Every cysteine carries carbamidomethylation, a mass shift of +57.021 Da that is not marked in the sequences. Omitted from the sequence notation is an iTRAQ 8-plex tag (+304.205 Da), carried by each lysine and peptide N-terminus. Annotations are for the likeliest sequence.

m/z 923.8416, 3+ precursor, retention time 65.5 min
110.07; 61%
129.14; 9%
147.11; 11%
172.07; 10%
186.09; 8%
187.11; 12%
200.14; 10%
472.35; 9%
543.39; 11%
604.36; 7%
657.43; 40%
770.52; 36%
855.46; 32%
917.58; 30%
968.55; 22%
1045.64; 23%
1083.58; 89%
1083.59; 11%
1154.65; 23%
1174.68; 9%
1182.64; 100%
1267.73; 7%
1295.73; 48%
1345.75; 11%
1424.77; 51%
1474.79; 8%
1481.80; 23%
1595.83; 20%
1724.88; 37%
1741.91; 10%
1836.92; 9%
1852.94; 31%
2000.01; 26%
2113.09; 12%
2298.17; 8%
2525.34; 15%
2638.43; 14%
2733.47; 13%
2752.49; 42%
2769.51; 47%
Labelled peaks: 1174.68 b9, 1345.75 b12, 1424.77 y10, 1481.80 y11, 1595.83 y13, 2769.51 precursor
Proposed sequence: SGSIVELLAGGGSSCSPVLSRK (0.60)

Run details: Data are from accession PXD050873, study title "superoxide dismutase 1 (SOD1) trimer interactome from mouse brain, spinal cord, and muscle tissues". Species: Mus musculus. Recorded for this sample: genotype: wild type; material: skeletal muscle; extract: bead-bound proteins from SOD1 pull-down. Protein digestion was performed with trypsin. Spectra were acquired on 5800 TOF/TOF.